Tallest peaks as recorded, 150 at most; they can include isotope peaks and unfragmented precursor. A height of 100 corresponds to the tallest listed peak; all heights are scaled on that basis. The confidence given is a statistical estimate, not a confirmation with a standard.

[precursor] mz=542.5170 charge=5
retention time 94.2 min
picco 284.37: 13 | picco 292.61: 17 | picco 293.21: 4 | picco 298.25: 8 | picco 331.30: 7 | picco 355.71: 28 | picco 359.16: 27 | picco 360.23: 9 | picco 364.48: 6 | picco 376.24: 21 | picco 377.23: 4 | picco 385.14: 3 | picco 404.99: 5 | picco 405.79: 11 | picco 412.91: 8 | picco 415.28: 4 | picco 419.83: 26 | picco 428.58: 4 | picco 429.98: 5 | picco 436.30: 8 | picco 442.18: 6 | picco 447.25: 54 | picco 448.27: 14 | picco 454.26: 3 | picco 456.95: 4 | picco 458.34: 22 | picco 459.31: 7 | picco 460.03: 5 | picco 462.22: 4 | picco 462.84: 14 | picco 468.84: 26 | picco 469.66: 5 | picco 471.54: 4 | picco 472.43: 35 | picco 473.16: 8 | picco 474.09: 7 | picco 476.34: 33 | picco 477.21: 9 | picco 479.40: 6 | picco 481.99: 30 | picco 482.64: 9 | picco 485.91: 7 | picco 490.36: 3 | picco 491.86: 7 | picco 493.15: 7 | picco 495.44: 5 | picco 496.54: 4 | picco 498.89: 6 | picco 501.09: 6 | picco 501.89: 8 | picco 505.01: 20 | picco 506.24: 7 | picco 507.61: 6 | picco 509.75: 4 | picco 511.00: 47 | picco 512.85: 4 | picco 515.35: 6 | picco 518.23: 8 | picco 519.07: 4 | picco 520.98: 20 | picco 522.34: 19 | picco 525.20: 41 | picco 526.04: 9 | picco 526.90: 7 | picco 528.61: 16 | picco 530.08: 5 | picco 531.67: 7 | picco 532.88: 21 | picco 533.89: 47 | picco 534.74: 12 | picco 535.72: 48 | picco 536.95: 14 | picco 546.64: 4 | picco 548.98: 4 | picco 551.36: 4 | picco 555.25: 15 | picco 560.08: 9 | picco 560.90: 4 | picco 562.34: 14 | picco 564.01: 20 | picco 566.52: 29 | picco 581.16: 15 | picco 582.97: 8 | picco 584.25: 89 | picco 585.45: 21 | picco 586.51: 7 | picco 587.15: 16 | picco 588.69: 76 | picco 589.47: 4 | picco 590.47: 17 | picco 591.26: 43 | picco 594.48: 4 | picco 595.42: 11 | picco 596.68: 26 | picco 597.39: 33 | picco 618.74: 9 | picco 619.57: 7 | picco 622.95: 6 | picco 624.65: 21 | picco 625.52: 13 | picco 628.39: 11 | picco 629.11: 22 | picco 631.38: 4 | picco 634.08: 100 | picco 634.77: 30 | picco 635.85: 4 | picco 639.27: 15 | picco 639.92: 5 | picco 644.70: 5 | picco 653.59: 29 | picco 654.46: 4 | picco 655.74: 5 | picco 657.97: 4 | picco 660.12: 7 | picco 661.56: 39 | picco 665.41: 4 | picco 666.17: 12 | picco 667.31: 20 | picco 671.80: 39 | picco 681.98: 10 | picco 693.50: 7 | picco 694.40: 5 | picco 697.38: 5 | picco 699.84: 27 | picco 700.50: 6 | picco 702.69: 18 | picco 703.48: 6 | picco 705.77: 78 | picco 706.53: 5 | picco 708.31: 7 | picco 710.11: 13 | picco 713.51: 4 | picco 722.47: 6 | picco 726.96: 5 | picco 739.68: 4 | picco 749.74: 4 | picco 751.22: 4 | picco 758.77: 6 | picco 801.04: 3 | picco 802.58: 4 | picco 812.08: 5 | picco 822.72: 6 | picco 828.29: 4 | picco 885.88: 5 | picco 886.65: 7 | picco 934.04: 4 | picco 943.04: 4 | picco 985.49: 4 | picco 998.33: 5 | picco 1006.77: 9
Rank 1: [+229.1629]-EVHDQLLQLHSIQLQLHAK[+229.1629], 0.99
Modifications: a TMT 6/10/11-plex tag on the N-terminus and a TMT 6/10/11-plex tag on K19 | Mass error: -2.0 ppm | Bonds covered: 16 of 18 | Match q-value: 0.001 | Protein: Golgi-associated PDZ and coiled-coil motif-containing protein (GOPC, Q9HD26) | Position in protein: 118-136 | Protein's organism: Homo sapiens | Neutral mass: 2707.549 Da
Interpreted peaks: 376.24 y1 | 447.25 y2 | 584.25 y3 | 697.38 y4 | 533.89 y7++ | 634.08 y9++ | 702.69 y10++ | 705.77 y16+++ | 359.16 b1 | 458.34 b2 | 595.42 b3 | 355.71 b4++ | 419.83 b5++ | 476.34 b6++ | 532.88 b7++ | 653.59 b9++ | 511.00 b11+++ | 591.26 b13+++ | 1006.77 b15++ | 360.23 b1 M+1 | 377.23 y1 M+1 | 448.27 y2 M+1 | 459.31 b2 M+1 | 585.45 y3 M+1

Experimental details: Organism of origin: Homo sapiens. Recorded for this sample: fraction: 18. Digested with trypsin. Spectra were recorded on Orbitrap Fusion Lumos using CID fragmentation. Fragment masses are of low resolution, good to about 0.5 m/z.